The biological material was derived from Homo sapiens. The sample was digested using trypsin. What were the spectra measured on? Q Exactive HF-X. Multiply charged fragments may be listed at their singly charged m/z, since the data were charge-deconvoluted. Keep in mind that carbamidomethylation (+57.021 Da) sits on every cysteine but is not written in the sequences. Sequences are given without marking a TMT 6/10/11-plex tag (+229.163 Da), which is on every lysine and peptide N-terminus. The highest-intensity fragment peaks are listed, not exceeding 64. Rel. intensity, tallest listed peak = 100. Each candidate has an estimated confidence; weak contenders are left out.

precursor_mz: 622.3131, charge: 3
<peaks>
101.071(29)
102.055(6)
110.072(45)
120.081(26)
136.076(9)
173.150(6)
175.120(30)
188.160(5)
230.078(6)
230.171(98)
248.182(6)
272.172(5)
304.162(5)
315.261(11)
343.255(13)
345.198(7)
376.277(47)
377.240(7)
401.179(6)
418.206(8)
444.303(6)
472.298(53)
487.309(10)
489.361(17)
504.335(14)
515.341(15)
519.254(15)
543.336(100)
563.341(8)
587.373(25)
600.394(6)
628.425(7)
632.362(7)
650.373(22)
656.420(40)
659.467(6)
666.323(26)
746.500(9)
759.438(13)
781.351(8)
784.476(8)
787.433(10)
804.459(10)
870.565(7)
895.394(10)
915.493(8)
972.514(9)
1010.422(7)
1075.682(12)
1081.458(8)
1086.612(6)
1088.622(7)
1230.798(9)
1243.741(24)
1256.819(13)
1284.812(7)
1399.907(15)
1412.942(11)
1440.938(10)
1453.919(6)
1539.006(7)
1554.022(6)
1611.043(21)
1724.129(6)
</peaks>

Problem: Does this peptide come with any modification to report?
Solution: No, there is none to report.

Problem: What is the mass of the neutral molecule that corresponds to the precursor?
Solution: Using (m/z − 1.00728) × 3, the mass is 1863.917 Da.

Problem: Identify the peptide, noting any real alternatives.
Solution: IEALQADNDFTNER (prob. 0.99)

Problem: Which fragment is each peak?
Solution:
175.120: y(1)
304.162: y(2)
418.206: y(3)
519.254: y(4)
666.323: y(5)
781.351: y(6)
895.394: y(7)
1010.422: y(8)
1081.458: y(9)
343.255: b(1)
472.298: b(2)
543.336: b(3)
656.420: b(4)
784.476: b(5)
401.179: y(3)-NH3
315.261: a(1)
444.303: a(2)
515.341: a(3)
628.425: a(4)
101.071: imm. Q
102.055: imm. E
120.081: imm. F
230.171: cleaved tag

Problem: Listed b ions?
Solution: b1, b2, b3, b4 and b5.

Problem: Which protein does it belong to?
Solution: Sarcolemmal membrane-associated protein (SLMAP, Q14BN4), residues 360 to 373.

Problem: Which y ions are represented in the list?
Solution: y1, y2, y3, y4, y5, y6, y7, y8 and y9.